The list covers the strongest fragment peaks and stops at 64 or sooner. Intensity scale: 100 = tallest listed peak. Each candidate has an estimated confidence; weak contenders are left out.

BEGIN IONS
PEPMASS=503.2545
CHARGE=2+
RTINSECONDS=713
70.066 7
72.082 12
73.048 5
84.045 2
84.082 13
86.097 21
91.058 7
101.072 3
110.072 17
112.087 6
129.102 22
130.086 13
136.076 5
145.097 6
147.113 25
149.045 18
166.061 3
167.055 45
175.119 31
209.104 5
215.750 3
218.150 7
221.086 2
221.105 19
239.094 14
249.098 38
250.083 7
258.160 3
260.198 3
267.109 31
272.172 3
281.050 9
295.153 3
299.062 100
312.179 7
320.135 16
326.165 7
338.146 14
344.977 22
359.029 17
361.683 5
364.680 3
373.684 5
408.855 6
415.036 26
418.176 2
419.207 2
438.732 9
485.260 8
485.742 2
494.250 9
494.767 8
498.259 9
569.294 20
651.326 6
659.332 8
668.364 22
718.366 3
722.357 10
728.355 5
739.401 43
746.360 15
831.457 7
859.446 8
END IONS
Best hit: EHAVAWHR [0.99]
Mods: none
Calculated mass: 1004.4940 Da
Error: +0.4 ppm
Intensity explained: 35%
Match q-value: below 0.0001
Protein: 2-oxoisovalerate dehydrogenase subunit alpha (FRAAL4280, Q0RHV1)
Neutral mass: 1004.494 Da
Residues the ladder does not order: none
Interpreted peaks: 739.401 is y6+ | 249.098 is b2-H2O+ | 175.119 is y1+ | 267.109 is b2+ | 668.364 is y5+ | 569.294 is y4+ | 110.072 is imm(H) | 320.135 is b3-H2O+ | 338.146 is b3+ | 72.082 is imm(V) | 438.732 is y7++ | 498.259 is y3+ | 494.250 is parent-H2O++ | 312.179 is y2+ | 112.087 is imm(R-NH3) | 295.153 is y2-NH3+ | 84.045 is imm(E-H2O) | 419.207 is b4-H2O+

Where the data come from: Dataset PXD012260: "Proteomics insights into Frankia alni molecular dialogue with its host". Organism of origin: Frankia alni ACN14a. Sample conditions: strain: ACN14a. Peptides were produced with trypsin as the protease. The measurements were made on Q Exactive.